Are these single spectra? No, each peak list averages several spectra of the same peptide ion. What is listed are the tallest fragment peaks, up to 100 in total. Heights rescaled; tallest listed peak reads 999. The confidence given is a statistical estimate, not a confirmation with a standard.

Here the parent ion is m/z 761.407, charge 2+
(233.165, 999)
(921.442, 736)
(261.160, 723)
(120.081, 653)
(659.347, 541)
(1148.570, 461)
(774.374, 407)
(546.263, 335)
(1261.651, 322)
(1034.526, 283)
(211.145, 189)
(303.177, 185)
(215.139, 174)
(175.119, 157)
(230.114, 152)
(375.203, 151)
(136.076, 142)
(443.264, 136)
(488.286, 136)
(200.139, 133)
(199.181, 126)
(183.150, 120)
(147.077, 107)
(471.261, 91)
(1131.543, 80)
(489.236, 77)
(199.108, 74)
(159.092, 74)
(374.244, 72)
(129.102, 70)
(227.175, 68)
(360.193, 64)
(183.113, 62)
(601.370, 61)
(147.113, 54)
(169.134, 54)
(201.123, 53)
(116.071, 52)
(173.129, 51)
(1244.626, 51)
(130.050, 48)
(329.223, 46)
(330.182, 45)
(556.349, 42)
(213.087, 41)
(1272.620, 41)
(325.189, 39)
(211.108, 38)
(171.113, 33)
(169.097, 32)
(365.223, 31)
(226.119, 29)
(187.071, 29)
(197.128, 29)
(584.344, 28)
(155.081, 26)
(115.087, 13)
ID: FIINLFDLGGEQR (high)
Chemical formula: C70H108N18O20 | Monoisotopic mass: 1520.7987 Da | Cleavages seen: 9 of 12 | Source protein: Adenine phosphoribosyltransferase (apt, P69503) | Residues: 154-166 | Residues whose order the peaks leave open: F1-I2, G9-E11
Labelled peaks: {"immonium F": 120.08, "internal LG": 171.11, "y1": 175.12, "internal GE": 187.07, "internal II-CO": 199.18, "internal II": 227.18, "a2": 233.17, "b2": 261.16, "y2": 303.18, "b3": 374.24, "internal NLF": 375.20, "b4-NH3": 471.26, "b4": 488.29, "y5": 546.26, "b5-NH3": 584.34, "b5": 601.37, "y6": 659.35, "y7": 774.37, "y8": 921.44, "y9": 1034.53, "y10-NH3": 1131.54, "y10": 1148.57, "y11-NH3": 1244.63, "y11": 1261.65}

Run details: Origin (species): Escherichia coli. Peptide fragmentation: HCD.